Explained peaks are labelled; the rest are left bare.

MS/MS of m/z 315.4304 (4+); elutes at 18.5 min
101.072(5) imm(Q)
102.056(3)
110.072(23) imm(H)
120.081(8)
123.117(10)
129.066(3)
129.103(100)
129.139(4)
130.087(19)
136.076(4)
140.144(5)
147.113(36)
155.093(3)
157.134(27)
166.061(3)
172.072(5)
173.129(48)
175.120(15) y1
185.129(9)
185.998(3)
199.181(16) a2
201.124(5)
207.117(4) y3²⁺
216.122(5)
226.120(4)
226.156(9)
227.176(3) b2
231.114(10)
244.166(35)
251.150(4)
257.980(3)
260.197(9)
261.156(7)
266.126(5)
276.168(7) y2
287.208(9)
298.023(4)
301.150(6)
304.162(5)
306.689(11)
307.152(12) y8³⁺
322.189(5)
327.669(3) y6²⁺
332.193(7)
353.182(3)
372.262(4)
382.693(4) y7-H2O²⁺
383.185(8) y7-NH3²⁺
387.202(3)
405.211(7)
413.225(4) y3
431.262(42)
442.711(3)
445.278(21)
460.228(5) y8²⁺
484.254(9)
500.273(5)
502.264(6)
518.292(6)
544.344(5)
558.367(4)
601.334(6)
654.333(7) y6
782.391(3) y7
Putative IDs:
#1 LLIHQGPSHTR (prob. 99%)
Chemical formula: C55H91N19O15; Calculated mass: 1257.6942 Da; Precursor error: -1.4 ppm; Matched intensity: 17%; Bond coverage: 7 of 10; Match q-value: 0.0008; Precursor neutral mass: 1257.692 Da

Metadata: The specimen is from Homo sapiens. Recorded for this sample: treatment: vehicle (DMSO); time: 7 h; method: label-free. The enzyme used for digestion was trypsin. Dissociation method: HCD.